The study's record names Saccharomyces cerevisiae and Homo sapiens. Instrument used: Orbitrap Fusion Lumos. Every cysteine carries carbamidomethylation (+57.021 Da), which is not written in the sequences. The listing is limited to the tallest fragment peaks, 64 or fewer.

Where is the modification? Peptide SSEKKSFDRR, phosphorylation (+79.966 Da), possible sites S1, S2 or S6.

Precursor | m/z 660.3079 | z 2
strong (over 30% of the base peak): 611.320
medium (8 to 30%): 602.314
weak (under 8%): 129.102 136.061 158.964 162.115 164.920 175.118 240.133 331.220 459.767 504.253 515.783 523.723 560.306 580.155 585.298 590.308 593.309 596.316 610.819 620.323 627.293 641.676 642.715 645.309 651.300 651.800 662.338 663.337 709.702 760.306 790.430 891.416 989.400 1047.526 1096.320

S6, not S2, is consistent with b5+ at 560.306 and y5+ at 760.306. Modification at S6 explains b5+ at 560.306 and y5+ at 760.306; modification at S1 does not. Modification site S6, peptide SSEKKS(ph)FDRR.

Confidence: near certain, 98%
Assigned peaks: y1+ (175.118), y2+ (331.220), y7-H3PO4++ (459.767), b5+ (560.306), y4+ (593.309), prec-H3PO4++ (611.320), prec-H2O++ (651.300), prec-NH3++ (651.800), y5-H3PO4+ (662.338), y5+ (760.306), y6-H3PO4+ (790.430), b8-H3PO4+ (891.416), b8+ (989.400), b9-H3PO4+ (1047.526)